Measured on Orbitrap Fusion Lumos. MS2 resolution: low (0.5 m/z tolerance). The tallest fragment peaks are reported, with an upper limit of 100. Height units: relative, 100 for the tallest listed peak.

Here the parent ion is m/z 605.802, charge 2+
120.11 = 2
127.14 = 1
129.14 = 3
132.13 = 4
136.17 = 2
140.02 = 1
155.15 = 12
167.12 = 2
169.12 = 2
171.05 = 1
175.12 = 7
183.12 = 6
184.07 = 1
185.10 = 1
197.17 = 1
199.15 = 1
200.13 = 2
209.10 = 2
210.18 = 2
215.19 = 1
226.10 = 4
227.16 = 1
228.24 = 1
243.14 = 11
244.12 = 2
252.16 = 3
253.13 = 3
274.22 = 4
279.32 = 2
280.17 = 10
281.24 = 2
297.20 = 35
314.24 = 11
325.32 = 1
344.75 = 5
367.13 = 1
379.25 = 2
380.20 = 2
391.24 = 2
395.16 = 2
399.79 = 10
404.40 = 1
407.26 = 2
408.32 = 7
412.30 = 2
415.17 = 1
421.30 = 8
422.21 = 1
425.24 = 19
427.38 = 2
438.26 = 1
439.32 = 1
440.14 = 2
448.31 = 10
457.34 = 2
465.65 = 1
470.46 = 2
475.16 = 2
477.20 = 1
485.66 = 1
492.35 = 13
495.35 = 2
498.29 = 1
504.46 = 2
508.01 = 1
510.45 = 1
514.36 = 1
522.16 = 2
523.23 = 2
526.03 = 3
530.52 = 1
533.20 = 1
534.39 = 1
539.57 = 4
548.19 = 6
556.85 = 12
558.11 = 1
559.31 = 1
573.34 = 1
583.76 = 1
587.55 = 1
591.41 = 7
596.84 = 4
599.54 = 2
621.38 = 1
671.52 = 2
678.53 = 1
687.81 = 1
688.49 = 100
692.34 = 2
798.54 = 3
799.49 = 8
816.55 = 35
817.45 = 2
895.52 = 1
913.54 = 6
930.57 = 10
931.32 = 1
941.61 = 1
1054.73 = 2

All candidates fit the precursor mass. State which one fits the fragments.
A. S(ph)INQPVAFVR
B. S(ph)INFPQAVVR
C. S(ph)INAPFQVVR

A.

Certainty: very high, 99%
Ions assigned:
175.12 y1+
274.22 y2+
421.30 y3+
492.35 y4+
591.41 y5+
688.49 y6+
344.75 y6++
816.55 y7+
930.57 y8+
395.16 b3+
523.23 b4+
671.52 y6-NH3+
798.54 y7-H2O+
799.49 y7-NH3+
913.54 y8-NH3+
183.12 b2-H3PO4+
297.20 b3-H3PO4+
425.24 b4-H3PO4+
621.38 b6-H3PO4+
253.13 a2+
556.85 prec-H3PO4++
596.84 prec-H2O++
120.11 immonium F
422.21 y3+ M+1
817.45 y7+ M+1